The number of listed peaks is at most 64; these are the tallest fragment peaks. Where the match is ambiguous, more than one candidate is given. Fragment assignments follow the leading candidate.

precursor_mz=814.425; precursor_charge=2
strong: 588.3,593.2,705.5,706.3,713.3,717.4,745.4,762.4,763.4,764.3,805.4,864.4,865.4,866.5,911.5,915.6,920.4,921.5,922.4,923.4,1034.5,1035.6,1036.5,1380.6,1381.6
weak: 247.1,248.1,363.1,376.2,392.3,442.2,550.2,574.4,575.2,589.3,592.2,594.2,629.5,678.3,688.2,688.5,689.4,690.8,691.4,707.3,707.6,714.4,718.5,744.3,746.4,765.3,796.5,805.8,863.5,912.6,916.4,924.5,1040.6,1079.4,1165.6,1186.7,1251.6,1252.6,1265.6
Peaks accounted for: 248.1 y2 +TK, 392.3 y4 +SG, 588.3 y6 +PV, 717.4 y7 +E, 915.6 y9 +VV, 1186.7 y12 +GDV, 442.2 b4, 713.3 b7 +GDV, 911.5 b9 +VV, 1040.6 b10 +E, 1380.6 b14, 805.4 precursor-H2O^2, 589.3 y6 isotope, 714.4 b7 isotope, 718.5 y7 isotope, 912.6 b9 isotope, 916.4 y9 isotope, 1381.6 b14 isotope
Proposed sequence: AEIQGDVVVEPVSGTK
Chance of being right: 0.70
Runners-up: something else - 0.30
Measured neutral mass: 1626.835 Da

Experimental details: Species sampled: Prymnesium parvum. Experimental condition: strain: 12B1; material: lyophilized cell pellet; extract: tryptic peptides (urea/SDS lysate). Protein digestion was performed with trypsin. Acquisition: CID on Orbitrap Fusion. Fragment masses are of low resolution, good to about 0.5 m/z.